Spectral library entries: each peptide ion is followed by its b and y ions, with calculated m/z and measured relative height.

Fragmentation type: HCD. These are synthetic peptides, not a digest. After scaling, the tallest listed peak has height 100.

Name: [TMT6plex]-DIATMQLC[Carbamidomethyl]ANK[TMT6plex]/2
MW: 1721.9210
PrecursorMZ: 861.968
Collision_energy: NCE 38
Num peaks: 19
345.197 100 b(1)
376.276 35 y(1)
458.281 44 b(2)
490.319 24 y(2)
529.318 49 b(3)
561.356 22 y(3)
630.366 39 b(4)
721.386 31 y(4)
761.406 22 b(5)
834.471 18 y(5)
889.465 30 b(6)
962.529 13 y(6)
1002.549 11 b(7)
1093.570 10 y(7)
1162.580 6 b(8)
1194.617 8 y(8)
1233.617 3 b(9)
1265.654 7 y(9)
1347.660 2 b(10)

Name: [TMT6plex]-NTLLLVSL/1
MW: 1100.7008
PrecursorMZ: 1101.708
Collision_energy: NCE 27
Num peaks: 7
344.213 6 b(1)
445.261 11 b(2)
558.345 32 b(3)
671.429 65 b(4)
784.513 91 b(5)
883.581 100 b(6)
970.613 25 b(7)

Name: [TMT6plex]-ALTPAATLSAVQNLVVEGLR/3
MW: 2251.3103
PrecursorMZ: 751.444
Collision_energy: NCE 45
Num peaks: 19
175.119 26 y(1)
288.203 3 y(2)
301.207 23 b(1)
345.224 28 y(3)
414.291 34 b(2)
474.267 12 y(4)
515.339 100 b(3)
573.336 14 y(5)
672.404 14 y(6)
683.429 68 b(5)
754.466 54 b(6)
785.488 10 y(7)
855.514 23 b(7)
899.531 12 y(8)
968.598 4 b(8)
1027.589 13 y(9)
1126.667 10 b(10)
1197.695 3 y(11)
1284.727 9 y(12)

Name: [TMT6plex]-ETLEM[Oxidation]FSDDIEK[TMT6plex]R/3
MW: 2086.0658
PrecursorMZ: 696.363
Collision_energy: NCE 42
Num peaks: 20
175.119 70 y(1)
266.692 90 y(2)²⁺
331.213 47 y(3)²⁺
359.213 64 b(1)
387.755 100 y(4)²⁺
445.269 64 y(5)²⁺
460.260 79 b(2)
502.782 14 y(6)²⁺
532.377 20 y(2)
546.298 6 y(7)²⁺
573.345 70 b(3)
619.833 10 y(8)²⁺
702.387 97 b(4)
774.503 16 y(4)
814.414 1 y(11)²⁺
849.423 6 b(5)
889.530 15 y(5)
1004.557 6 y(6)
1091.589 11 y(7)
1238.658 9 y(8)

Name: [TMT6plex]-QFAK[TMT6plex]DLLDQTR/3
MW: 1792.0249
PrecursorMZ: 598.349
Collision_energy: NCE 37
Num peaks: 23
120.081 2 Imm-F
175.119 34 y(1)
276.167 9 y(2)
358.229 22 b(1)
404.225 79 y(3)
467.300 8 b(4)²⁺
505.297 10 b(2)
519.252 6 y(4)
524.813 84 b(5)²⁺
576.334 8 b(3)
581.355 37 b(6)²⁺
609.356 5 y(8)²⁺
632.336 8 y(5)
637.897 24 b(7)²⁺
644.875 11 y(9)²⁺
695.411 100 b(8)²⁺
718.409 29 y(10)²⁺
745.420 45 y(6)
759.440 18 b(9)²⁺
809.964 20 b(10)²⁺
860.447 8 y(7)
1217.705 2 y(8)
1435.811 2 y(10)

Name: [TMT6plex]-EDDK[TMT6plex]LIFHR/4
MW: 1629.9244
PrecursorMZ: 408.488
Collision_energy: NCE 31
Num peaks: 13
156.593 2 y(2)²⁺
175.119 16 y(1)
230.127 4 y(3)²⁺
286.669 2 y(4)²⁺
312.178 13 y(2)
359.213 3 b(1)
459.246 53 y(3)
473.766 100 b(4)²⁺
530.308 58 b(5)²⁺
572.330 18 y(4)
586.850 7 b(6)²⁺
589.267 19 b(3)
685.414 3 y(5)